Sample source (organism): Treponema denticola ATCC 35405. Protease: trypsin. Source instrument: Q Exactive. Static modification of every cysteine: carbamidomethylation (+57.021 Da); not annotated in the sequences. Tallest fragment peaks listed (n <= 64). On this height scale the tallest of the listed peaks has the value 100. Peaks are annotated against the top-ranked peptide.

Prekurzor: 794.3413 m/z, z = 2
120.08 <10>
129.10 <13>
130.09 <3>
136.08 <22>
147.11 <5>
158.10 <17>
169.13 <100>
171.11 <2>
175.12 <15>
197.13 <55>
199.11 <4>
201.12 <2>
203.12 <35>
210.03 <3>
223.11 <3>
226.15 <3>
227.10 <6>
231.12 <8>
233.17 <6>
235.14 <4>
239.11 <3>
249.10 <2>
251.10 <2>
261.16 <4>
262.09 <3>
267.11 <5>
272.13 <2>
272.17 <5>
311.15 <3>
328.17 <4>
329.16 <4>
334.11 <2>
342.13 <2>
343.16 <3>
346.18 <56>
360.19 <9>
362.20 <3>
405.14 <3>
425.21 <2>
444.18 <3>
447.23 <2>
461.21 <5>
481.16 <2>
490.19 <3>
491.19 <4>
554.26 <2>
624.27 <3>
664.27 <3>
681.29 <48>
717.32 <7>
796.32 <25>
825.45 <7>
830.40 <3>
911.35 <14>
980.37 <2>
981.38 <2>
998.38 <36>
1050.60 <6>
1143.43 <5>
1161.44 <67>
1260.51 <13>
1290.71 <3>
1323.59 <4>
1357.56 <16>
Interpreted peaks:
* 169.13 = internal-VP-28
* 1161.44 = y10
* 346.18 = y3
* 197.13 = internal-VP
* 681.29 = y6
* 998.38 = y9
* 203.12 = a2
* 796.32 = y7
* 136.08 = imm Y
* 1357.56 = y12
* 175.12 = y1
* 911.35 = y8
* 1260.51 = y11
* 360.19 = internal-PVY
* 231.12 = b2
* 461.21 = y4
* 1143.43 = y10-18
* 328.17 = b3
* 329.16 = y3-17
* 624.27 = y5
* 444.18 = y4-17
* 664.27 = y6-17
* 223.11 = internal-YS-28
* 272.13 = y2-17
* 251.10 = internal-YS
* 481.16 = internal-YSDD
* 447.23 = internal-PVYS
* 981.38 = y9-18+i
* 980.37 = y9-18
Interpretation: MVPVYSDDGYDGNR - 99%
Mods: none
Molecular formula: C67H98N18O25S
Calculated monoisotopic mass: 1586.6671 Da
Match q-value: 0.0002
From protein: Lipoprotein (TDE_2188, Q73KM9)
Residues: 407-420
Species: Treponema denticola
Observed mass: 1586.668 Da
Order not shown by the fragments: M1-V2, G12-N13